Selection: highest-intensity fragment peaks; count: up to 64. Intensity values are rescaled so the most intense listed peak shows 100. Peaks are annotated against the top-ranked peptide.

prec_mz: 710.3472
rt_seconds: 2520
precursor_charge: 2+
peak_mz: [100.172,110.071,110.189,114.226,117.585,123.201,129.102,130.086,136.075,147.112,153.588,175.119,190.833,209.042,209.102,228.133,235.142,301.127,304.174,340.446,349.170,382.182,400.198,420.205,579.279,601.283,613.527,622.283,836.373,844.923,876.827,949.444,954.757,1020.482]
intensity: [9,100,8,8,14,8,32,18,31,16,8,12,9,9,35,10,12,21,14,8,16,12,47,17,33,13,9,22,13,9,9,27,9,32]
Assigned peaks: 147.112 -> y1, 349.170 -> y3, 420.205 -> y4, 622.283 -> y6, 836.373 -> y8, 949.444 -> y9, 1020.482 -> y10, 579.279 -> y11++, 400.198 -> b3, 129.102 -> y1-H2O, 130.086 -> y1-NH3, 382.182 -> b3-H2O, 235.142 -> a2, 209.102 -> internal-HA, 301.127 -> internal-YH, 110.071 -> immonium H, 136.075 -> immonium Y
First choice: VYHALVDAMASDK
Estimated probability: 99%
Calculated mass: 1418.6864 Da
Mass error: -4.6 ppm
Intensity explained: 74%
Cleavages seen: 8 of 12
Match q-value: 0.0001
From protein: Ribonuclease G (rng, A0A0K2G8M1)
Residues: 373-385
Taxon: Nitrospira moscoviensis
Neutral mass: 1418.680 Da

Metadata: Organism: Nitrospira moscoviensis. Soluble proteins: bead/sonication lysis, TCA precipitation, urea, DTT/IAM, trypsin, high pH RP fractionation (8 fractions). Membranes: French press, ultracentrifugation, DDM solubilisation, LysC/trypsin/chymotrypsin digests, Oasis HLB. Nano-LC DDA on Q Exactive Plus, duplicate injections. Sample details: run type: fraction series; strain: M-1; genome: NZ_CP011801.1; material: cells; medium: NOB mineral salts medium with nitrite; setting: membrane bioreactor, steady state; extract: soluble protein fraction, high pH reversed-phase fractionated; fraction: high pH fraction 4. Peptides were generated by digestion with trypsin.